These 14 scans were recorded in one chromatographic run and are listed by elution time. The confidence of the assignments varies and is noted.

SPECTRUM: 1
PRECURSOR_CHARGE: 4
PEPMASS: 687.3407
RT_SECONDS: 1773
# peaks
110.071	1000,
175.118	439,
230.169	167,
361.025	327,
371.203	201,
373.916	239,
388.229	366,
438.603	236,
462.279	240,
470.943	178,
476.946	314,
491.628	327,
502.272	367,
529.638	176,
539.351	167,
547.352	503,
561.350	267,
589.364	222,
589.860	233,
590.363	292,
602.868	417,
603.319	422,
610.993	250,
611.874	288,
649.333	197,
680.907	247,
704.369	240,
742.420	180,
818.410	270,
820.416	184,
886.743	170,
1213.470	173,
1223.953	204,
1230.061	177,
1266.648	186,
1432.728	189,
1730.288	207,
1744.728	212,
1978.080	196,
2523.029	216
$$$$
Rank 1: (+229.16)-RK(+229.16)PGSHTHS(+79.97)ASEDNTTNNVR
Confidence: very low
Other possibilities: (+229.16)-RK(+229.16)PGSHT(+79.97)HSASEDNTTNNVR (very low); (+229.16)-RK(+229.16)PGSHTHSAS(+79.97)EDNTTNNVR (very low)
Positional isomers that this scan does not fully resolve.
Protein: Protein jagged-1 (JAG1, P78504)
Explained peaks, taking the likeliest candidate: 110.071 = imm(H), 175.118 = y1, 230.169 = cleaved tag, 371.203 = y3-NH3, 388.229 = y3, 502.272 = y4, 561.350 = b6++, 602.868 = b7-H2O++, 603.319 = y5, 611.874 = b7++, 704.369 = y6, 818.410 = y7

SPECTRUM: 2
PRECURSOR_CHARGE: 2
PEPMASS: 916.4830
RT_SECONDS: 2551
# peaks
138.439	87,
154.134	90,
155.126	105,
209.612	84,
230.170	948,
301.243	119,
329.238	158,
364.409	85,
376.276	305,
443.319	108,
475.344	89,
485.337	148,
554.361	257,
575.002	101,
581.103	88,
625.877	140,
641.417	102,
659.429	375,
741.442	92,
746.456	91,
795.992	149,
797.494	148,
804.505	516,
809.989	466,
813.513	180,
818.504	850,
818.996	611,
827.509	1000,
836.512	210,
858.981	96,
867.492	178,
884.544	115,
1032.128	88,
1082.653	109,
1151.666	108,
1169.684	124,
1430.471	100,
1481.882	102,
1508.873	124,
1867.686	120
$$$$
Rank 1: (+229.16)-VRS(+79.97)PTRS(+79.97)PSVK(+229.16)
Confidence: moderate
Other possibilities: (+229.16)-VRS(+79.97)PT(+79.97)RSPSVK(+229.16) (very low)
Positional isomers that this scan does not fully resolve.
Protein: Histone-lysine N-methyltransferase 2A (KMT2A, Q03164)
Explained peaks, taking the likeliest candidate: 230.170 = cleaved tag, 301.243 = a1, 329.238 = b1, 376.276 = y1, 475.344 = y2, 485.337 = b2, 554.361 = b3-H3PO4, 641.417 = y4-H2O, 659.429 = y4, 867.492 = parent-H3PO4++, 884.544 = y6-H3PO4, 1082.653 = y8-H3PO4

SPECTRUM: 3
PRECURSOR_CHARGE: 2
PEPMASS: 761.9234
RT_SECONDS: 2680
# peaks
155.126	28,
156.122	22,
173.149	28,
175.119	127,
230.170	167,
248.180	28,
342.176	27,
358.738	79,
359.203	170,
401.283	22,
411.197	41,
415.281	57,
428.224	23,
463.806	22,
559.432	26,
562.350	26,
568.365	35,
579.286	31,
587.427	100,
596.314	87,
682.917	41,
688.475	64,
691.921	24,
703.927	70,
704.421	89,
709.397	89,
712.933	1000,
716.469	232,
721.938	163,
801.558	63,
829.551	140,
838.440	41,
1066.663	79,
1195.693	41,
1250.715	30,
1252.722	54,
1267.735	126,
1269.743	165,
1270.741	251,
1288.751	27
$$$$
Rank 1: (+229.16)-K(+229.16)EIPAS(+79.97)PSR
Confidence: very high
Share of listed intensity explained: 62%
Protein: G2 and S phase-expressed protein 1 (GTSE1, Q9NYZ3)
Explained peaks: 175.119 = y1, 230.170 = cleaved tag, 342.176 = y3-NH3, 359.203 = y3, 428.224 = y4-H3PO4, 463.806 = b4++, 559.432 = a1, 587.427 = b1, 596.314 = y6-H3PO4, 688.475 = a2, 709.397 = y7-H3PO4, 712.933 = parent-H3PO4++, 716.469 = b2, 801.558 = a3, 829.551 = b3, 838.440 = y8-H3PO4, 1066.663 = b6-H3PO4

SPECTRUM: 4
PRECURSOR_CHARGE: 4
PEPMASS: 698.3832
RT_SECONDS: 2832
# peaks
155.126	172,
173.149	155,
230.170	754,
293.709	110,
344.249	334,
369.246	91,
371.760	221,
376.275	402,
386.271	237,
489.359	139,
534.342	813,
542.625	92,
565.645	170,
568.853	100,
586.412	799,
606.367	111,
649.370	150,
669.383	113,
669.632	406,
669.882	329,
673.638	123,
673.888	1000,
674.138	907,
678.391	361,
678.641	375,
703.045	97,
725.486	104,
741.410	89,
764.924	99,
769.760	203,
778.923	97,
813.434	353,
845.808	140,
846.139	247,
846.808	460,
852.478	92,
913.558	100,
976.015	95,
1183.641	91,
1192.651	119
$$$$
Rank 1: (+229.16)-RPNK(+229.16)QEESES(+79.97)PVERPLK(+229.16)
Confidence: very high
Share of listed intensity explained: 58%
Protein: SRSF protein kinase 1 (SRPK1, Q96SB4)
Explained peaks: 230.170 = cleaved tag, 293.709 = y3++, 371.760 = y4++, 376.275 = y1, 386.271 = b1, 489.359 = y2, 534.342 = y7++, 568.853 = y8-H3PO4++, 586.412 = y3, 606.367 = b6++, 673.888 = parent-H3PO4++++, 674.138 = parent-H3PO4++++ isotope, 725.486 = y4-NH3, 741.410 = y11-H3PO4++, 778.923 = b9++, 813.434 = b10-H3PO4++, 976.015 = b13-H3PO4++

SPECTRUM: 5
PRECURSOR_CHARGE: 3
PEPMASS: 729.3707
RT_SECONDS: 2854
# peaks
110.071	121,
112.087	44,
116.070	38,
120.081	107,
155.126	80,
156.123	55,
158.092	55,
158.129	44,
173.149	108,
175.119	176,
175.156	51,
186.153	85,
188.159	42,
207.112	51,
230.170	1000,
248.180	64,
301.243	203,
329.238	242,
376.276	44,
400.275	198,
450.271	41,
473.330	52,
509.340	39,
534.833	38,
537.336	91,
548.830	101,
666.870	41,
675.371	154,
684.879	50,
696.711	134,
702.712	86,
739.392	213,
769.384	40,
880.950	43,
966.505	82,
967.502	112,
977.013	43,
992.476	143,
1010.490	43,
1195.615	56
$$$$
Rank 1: (+229.16)-VAHSDK(+229.16)PGS(+79.97)TSTASFR
Confidence: moderate
Explained peaks: 110.071 = imm(H), 112.087 = imm(R-NH3), 120.081 = imm(F), 158.092 = y1-NH3, 175.119 = y1, 230.170 = cleaved tag, 301.243 = a1, 329.238 = b1, 400.275 = b2, 509.340 = a3, 537.336 = b3, 548.830 = b6++, 675.371 = y11-H3PO4++, 696.711 = parent-H3PO4+++, 739.392 = b5, 769.384 = y7, 992.476 = y10-H3PO4

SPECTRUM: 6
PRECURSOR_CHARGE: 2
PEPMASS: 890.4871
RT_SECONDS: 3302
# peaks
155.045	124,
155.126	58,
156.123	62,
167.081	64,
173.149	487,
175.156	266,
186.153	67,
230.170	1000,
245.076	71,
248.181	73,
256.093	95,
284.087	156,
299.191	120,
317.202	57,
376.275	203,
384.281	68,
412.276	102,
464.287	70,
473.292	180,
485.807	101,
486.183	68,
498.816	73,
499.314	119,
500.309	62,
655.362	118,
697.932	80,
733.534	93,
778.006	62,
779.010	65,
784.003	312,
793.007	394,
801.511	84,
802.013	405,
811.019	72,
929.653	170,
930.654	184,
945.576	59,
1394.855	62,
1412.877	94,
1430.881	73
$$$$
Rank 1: (+229.16)-SLS(+79.97)SS(+79.97)PVK(+229.16)K(+229.16)
Confidence: very low
Other possibilities: (+229.16)-S(+79.97)LSSS(+79.97)PVK(+229.16)K(+229.16) (very low); (+229.16)-SLS(+79.97)S(+79.97)SPVK(+229.16)K(+229.16) (very low); (+229.16)-SLSS(+79.97)S(+79.97)PVK(+229.16)K(+229.16) (very low)
Positional isomers that this scan does not fully resolve.
Explained peaks, taking the likeliest candidate: 230.170 = cleaved tag, 317.202 = b1, 376.275 = y1, 412.276 = b2-H2O, 499.314 = b3-H3PO4, 733.534 = y2, 929.653 = y4, 930.654 = y4 isotope

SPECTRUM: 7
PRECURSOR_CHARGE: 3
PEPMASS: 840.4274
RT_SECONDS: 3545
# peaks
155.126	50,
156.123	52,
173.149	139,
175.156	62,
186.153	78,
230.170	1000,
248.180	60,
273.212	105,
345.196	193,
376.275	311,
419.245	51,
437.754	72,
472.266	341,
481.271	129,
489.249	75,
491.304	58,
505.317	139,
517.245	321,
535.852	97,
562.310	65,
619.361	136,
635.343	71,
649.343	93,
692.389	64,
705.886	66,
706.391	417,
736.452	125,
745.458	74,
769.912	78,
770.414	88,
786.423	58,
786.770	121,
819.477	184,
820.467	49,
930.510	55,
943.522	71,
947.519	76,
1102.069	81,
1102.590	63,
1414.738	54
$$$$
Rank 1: (+229.16)-DGDK(+229.16)S(+79.97)PM(+15.99)SSLQISNEK(+229.16)
Confidence: moderate
Other possibilities: (+229.16)-DGDK(+229.16)SPM(+15.99)S(+79.97)SLQISNEK(+229.16) (very low); (+229.16)-DGDK(+229.16)SPM(+15.99)SS(+79.97)LQISNEK(+229.16) (very low)
Positional isomers that this scan does not fully resolve.
Protein: Death domain-associated protein 6 (DAXX, Q9UER7)
Explained peaks, taking the likeliest candidate: 230.170 = cleaved tag, 345.196 = b1, 376.275 = y1, 437.754 = b4++, 472.266 = b5-H3PO4++, 489.249 = a3, 505.317 = y2, 517.245 = b3, 619.361 = y3, 706.391 = y4, 819.477 = y5, 930.510 = y6-NH3, 943.522 = b5-H3PO4

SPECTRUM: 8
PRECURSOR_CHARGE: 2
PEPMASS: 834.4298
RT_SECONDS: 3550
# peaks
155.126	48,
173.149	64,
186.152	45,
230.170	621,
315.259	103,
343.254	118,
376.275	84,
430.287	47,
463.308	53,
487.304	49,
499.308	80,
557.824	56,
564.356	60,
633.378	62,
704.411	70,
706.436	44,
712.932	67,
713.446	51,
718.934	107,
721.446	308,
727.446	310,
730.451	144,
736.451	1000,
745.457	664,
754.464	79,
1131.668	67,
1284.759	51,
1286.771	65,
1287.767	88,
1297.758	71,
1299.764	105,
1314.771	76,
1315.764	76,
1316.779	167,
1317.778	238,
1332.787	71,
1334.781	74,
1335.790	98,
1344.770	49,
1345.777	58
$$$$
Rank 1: (+229.16)-LSS(+79.97)LRAS(+79.97)TSK(+229.16)
Confidence: high
Share of listed intensity explained: 24%
Protein: Small ribosomal subunit protein eS6 (RPS6, P62753)
Explained peaks: 230.170 = cleaved tag, 315.259 = a1, 343.254 = b1, 376.275 = y1, 430.287 = b2, 463.308 = y2, 487.304 = y7-H3PO4++, 499.308 = b3-H3PO4, 564.356 = y3, 633.378 = y4-H3PO4, 704.411 = y5-H3PO4

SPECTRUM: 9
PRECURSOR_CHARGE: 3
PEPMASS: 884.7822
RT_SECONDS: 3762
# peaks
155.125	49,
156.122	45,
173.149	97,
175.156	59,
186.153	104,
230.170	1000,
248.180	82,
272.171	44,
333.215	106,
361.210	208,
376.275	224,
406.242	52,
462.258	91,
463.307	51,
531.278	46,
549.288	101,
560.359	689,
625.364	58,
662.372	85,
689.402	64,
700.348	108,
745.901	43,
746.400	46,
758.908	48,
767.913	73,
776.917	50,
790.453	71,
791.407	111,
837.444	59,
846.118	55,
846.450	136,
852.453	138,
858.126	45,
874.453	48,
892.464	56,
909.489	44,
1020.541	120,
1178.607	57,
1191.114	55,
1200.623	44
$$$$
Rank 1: (+229.16)-MTSLETK(+229.16)TS(+79.97)DTETEPSK(+229.16)
Confidence: low
Other possibilities: (+229.16)-MTSLETK(+229.16)T(+79.97)SDTETEPSK(+229.16) (low)
Positional isomers that this scan does not fully resolve.
Protein: Proliferation marker protein Ki-67 (MKI67, P46013)
Explained peaks, taking the likeliest candidate: 230.170 = cleaved tag, 272.171 = y3-NH3++, 333.215 = a1, 361.210 = b1, 376.275 = y1, 462.258 = b2, 463.307 = y2, 531.278 = b3-H2O, 549.288 = b3, 560.359 = y3, 625.364 = b7++, 662.372 = b4, 689.402 = y4, 767.913 = b10-H3PO4++, 790.453 = y5, 874.453 = b6-H2O, 892.464 = b6, 1020.541 = y7

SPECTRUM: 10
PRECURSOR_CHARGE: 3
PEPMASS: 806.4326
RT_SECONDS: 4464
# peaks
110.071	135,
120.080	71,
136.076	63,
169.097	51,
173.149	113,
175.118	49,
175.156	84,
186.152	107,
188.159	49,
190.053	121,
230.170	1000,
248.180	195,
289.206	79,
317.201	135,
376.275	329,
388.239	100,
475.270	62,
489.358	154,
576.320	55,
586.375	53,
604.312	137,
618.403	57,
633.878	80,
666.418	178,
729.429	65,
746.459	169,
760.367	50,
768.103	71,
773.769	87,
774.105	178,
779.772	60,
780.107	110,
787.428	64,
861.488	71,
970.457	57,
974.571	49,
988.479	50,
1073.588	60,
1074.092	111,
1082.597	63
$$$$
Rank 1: none found

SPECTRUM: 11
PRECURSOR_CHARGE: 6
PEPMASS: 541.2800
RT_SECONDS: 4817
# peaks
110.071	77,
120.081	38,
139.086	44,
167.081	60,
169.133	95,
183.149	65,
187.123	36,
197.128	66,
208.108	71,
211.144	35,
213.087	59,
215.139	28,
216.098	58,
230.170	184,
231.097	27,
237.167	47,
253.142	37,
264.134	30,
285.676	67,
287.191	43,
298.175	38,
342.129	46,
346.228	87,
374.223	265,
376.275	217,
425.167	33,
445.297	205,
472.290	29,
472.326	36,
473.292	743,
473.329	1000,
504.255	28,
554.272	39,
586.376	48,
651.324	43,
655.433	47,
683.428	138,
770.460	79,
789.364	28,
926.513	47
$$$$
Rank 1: (+229.16)-GSVPLSSS(+79.97)PPATHFPDETEITNPVPK(+229.16)
Confidence: low
Other possibilities: (+229.16)-GSVPLSS(+79.97)SPPATHFPDETEITNPVPK(+229.16) (very low); (+229.16)-GSVPLSSSPPATHFPDETEIT(+79.97)NPVPK(+229.16) (very low)
Positional isomers that this scan does not fully resolve.
Explained peaks, taking the likeliest candidate: 110.071 = imm(H), 120.081 = imm(F), 169.133 = internal VP-CO, 183.149 = internal PL-CO, 197.128 = internal VP, 211.144 = internal PL, 213.087 = internal PD, 215.139 = internal IT, 216.098 = internal TN, 230.170 = cleaved tag, 231.097 = internal ET, 237.167 = y2++, 287.191 = b1, 298.175 = internal PLS, 342.129 = internal PDE, 346.228 = a2, 374.223 = b2, 376.275 = y1, 445.297 = a3, 473.292 = b3, 473.329 = y2, 504.255 = internal PPATH, 554.272 = internal PATHF, 651.324 = internal PPATHF, 655.433 = a5, 683.428 = b5, 770.460 = b6, 926.513 = b8-H3PO4

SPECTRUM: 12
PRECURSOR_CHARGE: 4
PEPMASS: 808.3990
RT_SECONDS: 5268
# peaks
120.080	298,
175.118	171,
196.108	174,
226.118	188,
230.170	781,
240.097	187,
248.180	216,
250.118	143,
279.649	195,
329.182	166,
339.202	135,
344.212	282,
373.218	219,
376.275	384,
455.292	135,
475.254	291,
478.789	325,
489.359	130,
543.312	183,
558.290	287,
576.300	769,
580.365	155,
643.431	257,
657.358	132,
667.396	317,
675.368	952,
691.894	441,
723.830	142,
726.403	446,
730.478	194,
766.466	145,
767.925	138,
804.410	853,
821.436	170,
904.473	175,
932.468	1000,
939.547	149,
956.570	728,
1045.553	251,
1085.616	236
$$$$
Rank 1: (+229.16)-NMTVEQLLTGS(+79.97)PTS(+79.97)PTVEPEK(+229.16)PTR
Confidence: moderate
Other possibilities: (+229.16)-NMTVEQLLT(+79.97)GSPTS(+79.97)PTVEPEK(+229.16)PTR (very low); (+229.16)-NMTVEQLLTGSPT(+79.97)S(+79.97)PTVEPEK(+229.16)PTR (very low)
Positional isomers that this scan does not fully resolve.
Protein: (E3-independent) E2 ubiquitin-conjugating enzyme (UBE2O, Q9C0C9)
Explained peaks, taking the likeliest candidate: 175.118 = y1, 230.170 = cleaved tag, 344.212 = b1, 373.218 = y3, 475.254 = b2, 478.789 = y6++, 543.312 = y7++, 558.290 = b3-H2O, 576.300 = b3, 657.358 = b4-H2O, 675.368 = b4, 691.894 = y10++, 726.403 = y11-H3PO4++, 730.478 = y4, 804.410 = b5, 904.473 = a6, 932.468 = b6, 939.547 = y6-NH3, 956.570 = y6, 1045.553 = b7, 1085.616 = y7

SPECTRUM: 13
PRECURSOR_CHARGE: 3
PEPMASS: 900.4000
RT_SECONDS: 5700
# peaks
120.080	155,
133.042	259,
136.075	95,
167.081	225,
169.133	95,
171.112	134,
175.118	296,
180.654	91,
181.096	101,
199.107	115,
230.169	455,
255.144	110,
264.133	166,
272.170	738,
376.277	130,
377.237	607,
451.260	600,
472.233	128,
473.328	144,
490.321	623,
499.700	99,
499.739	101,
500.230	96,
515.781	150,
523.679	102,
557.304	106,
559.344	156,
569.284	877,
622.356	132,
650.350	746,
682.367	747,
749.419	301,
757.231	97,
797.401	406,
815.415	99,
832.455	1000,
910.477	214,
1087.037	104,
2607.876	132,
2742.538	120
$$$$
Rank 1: (+229.16)-FIC(+57.02)VT(+79.97)PTTC(+57.02)SNTIDLPMS(+79.97)PR
Confidence: high
Share of listed intensity explained: 74%
Protein: Signal transducer and activator of transcription 3 (STAT3, P40763)
Explained peaks: 120.080 = imm(F), 133.042 = imm(C(cam)), 171.112 = internal PT-CO, 175.118 = y1, 181.096 = internal PT-H2O, 199.107 = internal PT, 230.169 = cleaved tag, 255.144 = y2-NH3, 272.170 = y2, 377.237 = b1, 472.233 = y4-H3PO4, 490.321 = b2, 569.284 = y5-H3PO4, 622.356 = a3, 650.350 = b3, 682.367 = y6-H3PO4, 749.419 = b4, 797.401 = y7-H3PO4, 832.455 = b5-H3PO4, 910.477 = y8-H3PO4

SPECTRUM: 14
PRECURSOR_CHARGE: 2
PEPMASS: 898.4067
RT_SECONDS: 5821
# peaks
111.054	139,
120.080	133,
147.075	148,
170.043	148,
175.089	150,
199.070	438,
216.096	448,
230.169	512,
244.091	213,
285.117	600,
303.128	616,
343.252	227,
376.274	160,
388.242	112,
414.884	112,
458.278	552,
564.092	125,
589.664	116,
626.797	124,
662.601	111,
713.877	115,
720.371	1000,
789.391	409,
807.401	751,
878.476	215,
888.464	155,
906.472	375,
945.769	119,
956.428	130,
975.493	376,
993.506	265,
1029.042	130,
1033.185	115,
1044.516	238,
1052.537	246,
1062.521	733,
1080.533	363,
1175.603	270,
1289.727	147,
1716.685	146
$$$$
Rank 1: (+229.16)-IDFDSVSSIMASS(+79.97)Q
Confidence: high
Other possibilities: (+229.16)-IDFDSVSSIMAS(+79.97)SQ (very low)
Positional isomers that this scan does not fully resolve.
Share of listed intensity explained: 68%
Protein: Eukaryotic translation initiation factor 3 subunit K (EIF3K, Q9UBQ5)
Explained peaks, taking the likeliest candidate: 120.080 = imm(F), 147.075 = y1, 216.096 = y2-H3PO4, 230.169 = cleaved tag, 303.128 = y3-H3PO4, 343.252 = b1, 458.278 = b2, 720.371 = b4, 789.391 = b5-H2O, 807.401 = b5, 878.476 = a6, 888.464 = b6-H2O, 906.472 = b6, 975.493 = b7-H2O, 993.506 = b7, 1052.537 = a8, 1062.521 = b8-H2O, 1080.533 = b8, 1175.603 = b9-H2O

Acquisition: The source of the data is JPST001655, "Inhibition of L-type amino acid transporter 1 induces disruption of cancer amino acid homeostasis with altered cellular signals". The sample was sourced from Homo sapiens. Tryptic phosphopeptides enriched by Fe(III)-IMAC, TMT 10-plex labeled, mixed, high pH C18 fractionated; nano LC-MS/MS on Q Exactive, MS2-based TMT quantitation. Conditions of this sample: material: biliary tract cancer cells; strain: KKU-100; time: 15 min; extract: Fe(III)-IMAC phosphopeptide enrichment. For digestion, trypsin was used. The measurements were made on Q Exactive.